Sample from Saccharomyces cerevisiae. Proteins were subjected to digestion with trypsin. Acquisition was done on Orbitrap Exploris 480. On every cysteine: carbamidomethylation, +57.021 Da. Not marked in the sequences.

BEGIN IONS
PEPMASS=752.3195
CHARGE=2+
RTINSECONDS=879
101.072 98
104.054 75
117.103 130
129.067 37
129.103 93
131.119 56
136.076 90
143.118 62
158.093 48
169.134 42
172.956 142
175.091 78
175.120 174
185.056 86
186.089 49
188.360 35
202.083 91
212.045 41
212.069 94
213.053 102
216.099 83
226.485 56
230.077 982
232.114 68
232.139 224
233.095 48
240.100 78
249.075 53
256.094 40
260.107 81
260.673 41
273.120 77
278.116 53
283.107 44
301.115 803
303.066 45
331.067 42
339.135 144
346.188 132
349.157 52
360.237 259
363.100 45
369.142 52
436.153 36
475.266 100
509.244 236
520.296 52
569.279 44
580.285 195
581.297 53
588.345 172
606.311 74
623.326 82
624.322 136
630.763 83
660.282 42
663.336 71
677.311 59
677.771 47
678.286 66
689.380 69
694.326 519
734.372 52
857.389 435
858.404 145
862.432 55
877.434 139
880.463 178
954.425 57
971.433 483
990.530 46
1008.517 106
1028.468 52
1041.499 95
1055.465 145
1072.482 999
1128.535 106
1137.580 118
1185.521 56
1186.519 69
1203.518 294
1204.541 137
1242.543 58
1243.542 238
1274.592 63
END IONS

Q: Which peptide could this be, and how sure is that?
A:
  DNAMTNYNAYNGR - 99%

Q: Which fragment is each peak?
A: 104.054 [Imm-M], 136.076 [Imm-Y], 158.093 [y1-NH3], 175.120 [y1], 186.089 [int NA], 202.083 [a2], 212.069 [b2-H2O], 213.053 [b2-NH3], 216.099 [int TN], 230.077 [b2], 232.139 [y2], 233.095 [int MT], 273.120 [a3], 283.107 [b3-H2O], 301.115 [b3], 346.188 [y3], 509.244 [y4], 580.285 [y5], 694.326 [y6], 857.389 [y7], 971.433 [y8], 1055.465 [y9-NH3], 1072.482 [y9], 1185.521 [y10-H2O], 1186.519 [y10-H2O M+1], 1203.518 [y10]

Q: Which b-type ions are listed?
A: b2 and b3.